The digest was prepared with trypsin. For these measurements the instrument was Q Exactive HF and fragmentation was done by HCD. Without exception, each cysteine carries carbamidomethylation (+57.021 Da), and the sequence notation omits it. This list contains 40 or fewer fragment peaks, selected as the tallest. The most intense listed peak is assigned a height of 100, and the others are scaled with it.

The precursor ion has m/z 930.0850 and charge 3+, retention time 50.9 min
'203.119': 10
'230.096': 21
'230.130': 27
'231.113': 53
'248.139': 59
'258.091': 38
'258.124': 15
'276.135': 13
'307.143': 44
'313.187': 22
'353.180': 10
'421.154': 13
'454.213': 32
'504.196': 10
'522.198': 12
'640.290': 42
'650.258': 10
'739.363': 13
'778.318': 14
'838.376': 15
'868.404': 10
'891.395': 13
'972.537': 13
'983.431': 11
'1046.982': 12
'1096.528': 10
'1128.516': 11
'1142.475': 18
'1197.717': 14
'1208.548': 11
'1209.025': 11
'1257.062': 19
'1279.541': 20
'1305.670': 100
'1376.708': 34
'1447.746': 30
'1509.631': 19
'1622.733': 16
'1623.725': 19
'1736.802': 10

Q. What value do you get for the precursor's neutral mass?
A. First m/z − 1.00728, then × 3: 2787.233 Da.

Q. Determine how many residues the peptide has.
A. It contains 21 residues.

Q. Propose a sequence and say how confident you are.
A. QFPCYTQQILTEHCNEVWFCK [0.99]

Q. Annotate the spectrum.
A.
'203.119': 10 ?
'230.096': 21 internal PC-CO
'230.130': 27 ?
'231.113': 53 ?
'248.139': 59 a2
'258.091': 38 internal PC
'258.124': 15 b2-H2O
'276.135': 13 b2
'307.143': 44 y2
'313.187': 22 ?
'353.180': 10 ?
'421.154': 13 internal PCY
'454.213': 32 y3
'504.196': 10 ?
'522.198': 12 ?
'640.290': 42 y4
'650.258': 10 internal PCYTQ
'739.363': 13 y5
'778.318': 14 internal PCYTQQ
'838.376': 15 y19+++
'868.404': 10 y6
'891.395': 13 ?
'972.537': 13 ?
'983.431': 11 ?
'1046.982': 12 y16++
'1096.528': 10 ?
'1128.516': 11 y17++
'1142.475': 18 y8
'1197.717': 14 ?
'1208.548': 11 y18++
'1209.025': 11 ?
'1257.062': 19 y19++
'1279.541': 20 y9
'1305.670': 100 ?
'1376.708': 34 ?
'1447.746': 30 ?
'1509.631': 19 y11
'1622.733': 16 y12
'1623.725': 19 y12 isotope
'1736.802': 10 ?